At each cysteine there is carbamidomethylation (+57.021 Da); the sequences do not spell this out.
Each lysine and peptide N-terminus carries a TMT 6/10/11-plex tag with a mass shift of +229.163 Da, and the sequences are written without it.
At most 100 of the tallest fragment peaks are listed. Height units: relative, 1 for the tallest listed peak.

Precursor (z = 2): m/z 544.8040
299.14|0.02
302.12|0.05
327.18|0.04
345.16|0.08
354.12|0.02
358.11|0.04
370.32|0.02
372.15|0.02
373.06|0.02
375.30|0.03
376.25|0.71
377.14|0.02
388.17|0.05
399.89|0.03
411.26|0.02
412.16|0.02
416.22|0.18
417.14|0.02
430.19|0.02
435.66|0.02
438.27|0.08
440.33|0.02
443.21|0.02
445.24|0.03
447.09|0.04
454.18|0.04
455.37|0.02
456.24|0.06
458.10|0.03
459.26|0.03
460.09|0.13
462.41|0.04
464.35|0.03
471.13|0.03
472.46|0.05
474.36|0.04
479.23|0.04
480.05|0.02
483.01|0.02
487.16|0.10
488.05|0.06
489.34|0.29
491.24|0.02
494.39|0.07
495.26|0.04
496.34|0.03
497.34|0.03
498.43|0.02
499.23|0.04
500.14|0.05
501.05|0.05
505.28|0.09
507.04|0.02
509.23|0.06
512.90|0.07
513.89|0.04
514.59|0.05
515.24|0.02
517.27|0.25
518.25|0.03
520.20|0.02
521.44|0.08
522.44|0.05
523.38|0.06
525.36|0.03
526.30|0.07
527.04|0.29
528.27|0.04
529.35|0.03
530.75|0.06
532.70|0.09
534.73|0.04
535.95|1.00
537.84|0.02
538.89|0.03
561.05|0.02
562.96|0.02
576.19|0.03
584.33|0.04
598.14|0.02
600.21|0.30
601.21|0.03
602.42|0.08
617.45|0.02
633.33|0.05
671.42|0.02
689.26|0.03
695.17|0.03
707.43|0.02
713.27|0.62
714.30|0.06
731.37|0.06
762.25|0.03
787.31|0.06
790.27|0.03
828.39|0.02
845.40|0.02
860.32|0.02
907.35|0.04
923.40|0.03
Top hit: QEIIEDL 0.75
Observed mass: 1087.593 Da
Matched peaks: 376.25 -> y3, 489.34 -> y4, 602.42 -> y5, 731.37 -> y6, 487.16 -> b2, 600.21 -> b3, 713.27 -> b4, 584.33 -> y5-H2O, 459.26 -> a2, 535.95 -> p-H2O++, 377.14 -> y3 13C, 601.21 -> b3 13C, 714.30 -> b4 13C

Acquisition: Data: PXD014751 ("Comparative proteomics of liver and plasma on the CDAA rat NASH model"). The sample material stems from Rattus norvegicus. Liver homogenised, or plasma depleted of six abundant proteins; SDS denaturation, TCEP/iodoacetamide, acetone precipitation, trypsin/LysC digest, TMT labelling, high-pH reversed-phase fractionation into 8 fractions; nanoLC C18 75 cm, Orbitrap Fusion Lumos SPS-MS3. Experimental condition: strain: Han Wistar (RjHan:WI); time: 12 weeks on diet; diet: CDAA and CSAA animals mixed in one TMT plex. Enzymatic digestion was performed using trypsin. Which instrument and fragmentation? Orbitrap Fusion Lumos and CID. Fragment tolerance: 0.5 m/z.